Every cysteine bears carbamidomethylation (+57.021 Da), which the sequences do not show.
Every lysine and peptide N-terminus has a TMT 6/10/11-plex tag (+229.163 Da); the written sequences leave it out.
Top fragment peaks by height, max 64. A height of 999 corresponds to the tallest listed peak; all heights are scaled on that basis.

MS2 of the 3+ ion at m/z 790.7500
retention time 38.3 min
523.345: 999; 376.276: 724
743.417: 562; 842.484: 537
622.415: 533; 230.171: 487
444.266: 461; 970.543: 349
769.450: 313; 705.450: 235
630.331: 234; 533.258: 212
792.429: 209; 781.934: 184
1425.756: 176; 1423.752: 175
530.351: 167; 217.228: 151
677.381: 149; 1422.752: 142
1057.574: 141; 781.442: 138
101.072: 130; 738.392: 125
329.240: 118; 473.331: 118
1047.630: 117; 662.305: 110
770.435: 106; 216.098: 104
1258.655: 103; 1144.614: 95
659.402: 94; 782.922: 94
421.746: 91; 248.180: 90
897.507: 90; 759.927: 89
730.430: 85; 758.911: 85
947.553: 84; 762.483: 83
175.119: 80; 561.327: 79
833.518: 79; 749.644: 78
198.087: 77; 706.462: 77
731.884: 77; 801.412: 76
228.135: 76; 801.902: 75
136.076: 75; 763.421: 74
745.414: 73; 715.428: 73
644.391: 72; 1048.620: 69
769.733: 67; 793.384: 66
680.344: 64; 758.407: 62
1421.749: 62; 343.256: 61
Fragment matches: 101.072 immonium Q, 198.087 QS-H2O internal, 216.098 QS internal, 228.135 VQ internal, 230.171 tag ion, 329.240 b1, 376.276 y1, 444.266 b2, 523.345 y2, 622.415 y3, 630.331 b4, 705.450 y4-CH4SO, 743.417 b5, 769.450 y4, 842.484 b6, 897.507 y5, 947.553 y6-CH4SO, 970.543 b7, 1057.574 b8, 1144.614 b9, 1258.655 b10
ID: VN[+0.9840]GEIVQSSNTNQM[+15.9949]VFK (confidence 0.99)
Modifications: deamidation on N2 and oxidation on M14
Molecular formula: C96[13C]8H170N24[15N]2O34S
Calculated mass: 2369.2303 Da
Precursor error: -0.9 ppm
Intensity explained: 59%
Backbone bonds with an ion: 14 of 16
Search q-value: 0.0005
Source protein: Oxaloacetate tautomerase Fahd2a, mitochondrial (Fahd2a, B2RYW9)
Precursor neutral mass: 2369.228 Da
Order taken from the database: G3-E4, T11-N12

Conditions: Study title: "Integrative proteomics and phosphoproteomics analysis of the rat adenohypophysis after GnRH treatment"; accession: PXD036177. Taxonomy: Rattus norvegicus. Recorded for this sample: material: adenohypophysis; multiplexed conditions: negative control and GnRH (gonadorelin) treated. The proteins were cleaved with trypsin. Fragmentation was carried out by HCD, with Q Exactive HF as the instrument.